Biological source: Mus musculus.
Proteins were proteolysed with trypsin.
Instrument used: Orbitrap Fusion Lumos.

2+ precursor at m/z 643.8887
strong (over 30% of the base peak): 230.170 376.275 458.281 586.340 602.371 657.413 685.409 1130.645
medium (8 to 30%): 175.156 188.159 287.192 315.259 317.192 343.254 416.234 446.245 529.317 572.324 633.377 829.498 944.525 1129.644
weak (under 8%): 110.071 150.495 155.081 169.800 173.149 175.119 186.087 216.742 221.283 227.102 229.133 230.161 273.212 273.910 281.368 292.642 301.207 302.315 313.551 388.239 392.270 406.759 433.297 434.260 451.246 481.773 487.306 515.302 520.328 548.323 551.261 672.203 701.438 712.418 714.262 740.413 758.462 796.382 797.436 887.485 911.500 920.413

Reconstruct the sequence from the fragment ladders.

The neutral mass is 1285.763 Da for the 2+ precursor at m/z 643.8887.

y ions: C-terminus first, starting mass water plus a proton (19.018):
y1 376.275: +357.257 = K(+229.16)
y3 602.371: +226.096 = a gap consistent with E + P
y4 701.438: +99.067 = V
y5 758.462: +57.024 = G
y6 829.498: +71.036 = A
y7 944.525: +115.027 = D
Subtracting the last y ion from MH+: 342.25 = L/I with the terminal +229.16

b ladder as read from the N-terminus, with a proton (1.007) as the base:
b1 343.254: +342.247 = L/I with the terminal +229.16
b2 458.281: +115.027 = D
b3 529.317: +71.036 = A
b4 586.340: +57.023 = G
b5 685.409: +99.069 = V
b7 911.500: +226.091 = a gap consistent with E + P
Final b -> MH+ less water: 357.26 = K(+229.16)

Sequence with mass gaps: (tmt)-LDAGV<226.091>K(tmt). Any L could be I.

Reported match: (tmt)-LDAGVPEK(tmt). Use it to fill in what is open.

PE accounts for the 226.091 gap (calc. 226.095).
The peptide's calculated mass is 1285.765 Da.

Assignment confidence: 99%
Peak assignments:
- int. PE, 227.102
- whole tag, 230.170
- a_1+, 315.259
- b_1+, 343.254
- y_1+, 376.275
- b_2+, 458.281
- y_2-H2O+, 487.306
- b_3+, 529.317
- b_4+, 586.340
- y_3+, 602.371
- a_5+, 657.413
- b_5+, 685.409
- y_4+, 701.438
- y_5+, 758.462
- y_6+, 829.498
- b_7+, 911.500
- y_7+, 944.525